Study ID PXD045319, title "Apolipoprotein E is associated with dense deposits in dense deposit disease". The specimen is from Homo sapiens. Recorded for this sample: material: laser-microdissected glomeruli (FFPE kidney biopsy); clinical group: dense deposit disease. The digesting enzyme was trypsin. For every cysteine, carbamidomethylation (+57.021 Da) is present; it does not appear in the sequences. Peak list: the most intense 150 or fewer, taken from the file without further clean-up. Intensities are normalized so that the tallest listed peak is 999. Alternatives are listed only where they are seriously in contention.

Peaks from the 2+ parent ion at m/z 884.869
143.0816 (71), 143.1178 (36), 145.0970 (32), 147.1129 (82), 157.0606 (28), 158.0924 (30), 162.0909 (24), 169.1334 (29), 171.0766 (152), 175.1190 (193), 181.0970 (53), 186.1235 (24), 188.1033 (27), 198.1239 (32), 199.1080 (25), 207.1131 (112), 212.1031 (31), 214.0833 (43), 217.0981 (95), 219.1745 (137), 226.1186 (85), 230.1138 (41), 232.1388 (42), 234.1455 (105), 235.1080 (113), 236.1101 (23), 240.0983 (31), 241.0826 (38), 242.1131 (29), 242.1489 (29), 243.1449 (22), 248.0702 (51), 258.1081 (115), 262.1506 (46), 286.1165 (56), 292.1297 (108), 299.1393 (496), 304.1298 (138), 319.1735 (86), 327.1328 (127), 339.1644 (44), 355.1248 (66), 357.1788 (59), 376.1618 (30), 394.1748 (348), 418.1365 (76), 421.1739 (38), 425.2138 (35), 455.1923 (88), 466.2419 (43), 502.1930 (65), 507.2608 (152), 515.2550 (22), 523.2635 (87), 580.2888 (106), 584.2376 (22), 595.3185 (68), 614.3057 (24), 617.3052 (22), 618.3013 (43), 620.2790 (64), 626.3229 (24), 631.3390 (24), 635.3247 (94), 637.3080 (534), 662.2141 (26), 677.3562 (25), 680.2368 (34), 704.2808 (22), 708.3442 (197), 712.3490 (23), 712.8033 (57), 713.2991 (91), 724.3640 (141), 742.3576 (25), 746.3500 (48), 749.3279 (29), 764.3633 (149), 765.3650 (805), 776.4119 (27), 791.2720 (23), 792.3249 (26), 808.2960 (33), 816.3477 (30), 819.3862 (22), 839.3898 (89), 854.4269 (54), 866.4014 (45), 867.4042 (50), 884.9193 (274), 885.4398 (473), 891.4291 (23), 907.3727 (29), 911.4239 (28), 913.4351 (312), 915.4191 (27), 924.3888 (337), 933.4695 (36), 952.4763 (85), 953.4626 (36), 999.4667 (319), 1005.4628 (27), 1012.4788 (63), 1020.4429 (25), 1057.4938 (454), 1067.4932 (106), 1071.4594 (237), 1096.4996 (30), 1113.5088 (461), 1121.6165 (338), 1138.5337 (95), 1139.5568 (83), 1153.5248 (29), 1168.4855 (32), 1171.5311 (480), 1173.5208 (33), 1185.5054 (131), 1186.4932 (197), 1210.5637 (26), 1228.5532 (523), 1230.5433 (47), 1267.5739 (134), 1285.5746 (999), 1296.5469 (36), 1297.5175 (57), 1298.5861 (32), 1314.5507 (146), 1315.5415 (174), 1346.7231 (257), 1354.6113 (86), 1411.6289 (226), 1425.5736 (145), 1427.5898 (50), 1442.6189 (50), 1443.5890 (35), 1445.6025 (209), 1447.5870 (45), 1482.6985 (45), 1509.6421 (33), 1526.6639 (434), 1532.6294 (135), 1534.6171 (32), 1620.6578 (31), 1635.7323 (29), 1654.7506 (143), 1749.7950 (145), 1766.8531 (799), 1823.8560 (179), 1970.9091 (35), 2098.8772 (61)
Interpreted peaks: y1 = 147.1129; y2 = 234.1455; y3 = 394.1748; y4 = 507.2608; y5 = 635.3247; y6 = 764.3633; y7 = 924.3888; y8 = 1071.4594; y9 = 1185.5054; y10 = 1314.5507; y11 = 1442.6189; b2 = 327.1328; b3 = 455.1923; b4 = 584.2376; y3-H2O = 376.1618; y5-H2O = 617.3052; y5-NH3 = 618.3013; y6-H2O = 746.3500; y7-NH3 = 907.3727; y9-NH3 = 1168.4855; y10-H2O = 1296.5469; y10-NH3 = 1297.5175; y11-NH3 = 1425.5736; y11-H2O^2 = 712.8033; y11-NH3^2 = 713.2991; a2 = 299.1393
Putative IDs:
1. YYQENFCEQICSK: confident, 99%
Modifications: only the fixed ones
Share of listed intensity explained: 18%
Bonds covered: 11 of 12
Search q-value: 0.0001
Protein's organism: Homo sapiens
Likely interfering peptide: FSSCGGGGGSFGAGGGFGSR (2+, m/z 883.37): y1 = 175.1190; b2 = 235.1080; y2 = 262.1506; y3 = 319.1735; y4 = 466.2419; y5 = 523.2635; y6 = 580.2888; y7 = 637.3080; y8 = 708.3442; y9 = 765.3650; y11 = 999.4667; y13 = 1113.5088